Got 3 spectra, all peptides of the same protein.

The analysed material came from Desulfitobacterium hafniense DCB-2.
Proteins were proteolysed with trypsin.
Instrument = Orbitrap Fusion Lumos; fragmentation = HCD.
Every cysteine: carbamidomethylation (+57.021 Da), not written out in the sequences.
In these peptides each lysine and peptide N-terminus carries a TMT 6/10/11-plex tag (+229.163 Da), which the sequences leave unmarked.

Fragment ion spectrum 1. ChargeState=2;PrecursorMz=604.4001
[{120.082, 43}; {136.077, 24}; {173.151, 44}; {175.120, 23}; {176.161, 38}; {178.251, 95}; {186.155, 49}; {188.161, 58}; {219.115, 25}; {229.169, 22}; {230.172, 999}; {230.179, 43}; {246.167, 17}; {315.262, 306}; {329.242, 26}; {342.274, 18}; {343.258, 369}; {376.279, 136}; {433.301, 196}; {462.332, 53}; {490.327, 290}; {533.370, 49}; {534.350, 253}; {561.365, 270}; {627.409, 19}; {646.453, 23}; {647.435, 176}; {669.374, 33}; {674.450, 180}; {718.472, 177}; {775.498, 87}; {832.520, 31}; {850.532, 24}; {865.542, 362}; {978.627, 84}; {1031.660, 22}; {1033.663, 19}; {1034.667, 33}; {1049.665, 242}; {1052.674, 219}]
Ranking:
1. IFALTGK [0.99]
Peak labels: F immonium = 120.082, FA internal = 219.115, whole tag = 230.172, a(1) = 315.262, b(1) = 343.258, y(1) = 376.279, y(2) = 433.301, a(2) = 462.332, b(2) = 490.327, a(3) = 533.370, y(3) = 534.350, b(3) = 561.365, a(4) = 646.453, y(4) = 647.435, b(4) = 674.450, y(5) = 718.472, b(5) = 775.498, b(6) = 832.520, y(6) = 865.542

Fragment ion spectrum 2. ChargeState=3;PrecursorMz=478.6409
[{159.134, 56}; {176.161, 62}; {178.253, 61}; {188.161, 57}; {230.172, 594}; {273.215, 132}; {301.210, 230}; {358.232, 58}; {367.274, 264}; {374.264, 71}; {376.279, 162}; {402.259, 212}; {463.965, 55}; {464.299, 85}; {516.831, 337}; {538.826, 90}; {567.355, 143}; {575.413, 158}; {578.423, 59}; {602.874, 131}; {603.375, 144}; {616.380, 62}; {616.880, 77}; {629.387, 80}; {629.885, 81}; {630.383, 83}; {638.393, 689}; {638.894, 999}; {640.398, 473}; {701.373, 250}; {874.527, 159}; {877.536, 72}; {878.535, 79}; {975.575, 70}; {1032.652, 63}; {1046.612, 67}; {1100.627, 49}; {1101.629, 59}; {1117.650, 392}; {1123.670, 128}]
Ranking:
1. ATPSDKK [0.90]
Peak labels: whole tag = 230.172, a(1) = 273.215, b(1) = 301.210, y(2)^2 = 367.274, a(2) = 374.264, y(1) = 376.279, b(2) = 402.259, y(5)^2 = 516.831, y(6)^2 = 567.355, b(5) = 701.373, y(5) = 1032.652

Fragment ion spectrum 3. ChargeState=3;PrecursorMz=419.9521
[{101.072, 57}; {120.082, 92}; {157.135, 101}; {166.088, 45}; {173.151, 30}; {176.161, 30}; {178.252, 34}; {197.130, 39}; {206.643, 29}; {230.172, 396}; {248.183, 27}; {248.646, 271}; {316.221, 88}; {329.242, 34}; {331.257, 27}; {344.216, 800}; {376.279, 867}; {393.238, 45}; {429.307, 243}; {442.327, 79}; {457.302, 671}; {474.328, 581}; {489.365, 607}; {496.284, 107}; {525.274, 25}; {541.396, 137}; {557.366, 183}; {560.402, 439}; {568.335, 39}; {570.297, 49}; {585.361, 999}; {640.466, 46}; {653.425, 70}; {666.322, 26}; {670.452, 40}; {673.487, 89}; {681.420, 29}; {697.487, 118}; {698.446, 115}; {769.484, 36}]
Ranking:
1. NLQIAIK [0.99]
Peak labels: Q immonium = 101.072, whole tag = 230.172, a(1) = 316.221, b(1) = 344.216, y(1) = 376.279, a(2) = 429.307, b(2) = 457.302, y(2) = 489.365, a(3) = 557.366, y(3) = 560.402, b(3)-17 = 568.335, b(3) = 585.361, a(4) = 670.452, y(4) = 673.487, b(4)-17 = 681.420, b(4) = 698.446, b(5) = 769.484

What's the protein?
NADH dehydrogenase (Quinone) (Dhaf_1397, B8FNS8).

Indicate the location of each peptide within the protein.
ATPSDKK (183-189), NLQIAIK (246-252), IFALTGK (353-359).

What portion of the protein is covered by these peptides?
4% (21 of 597 residues).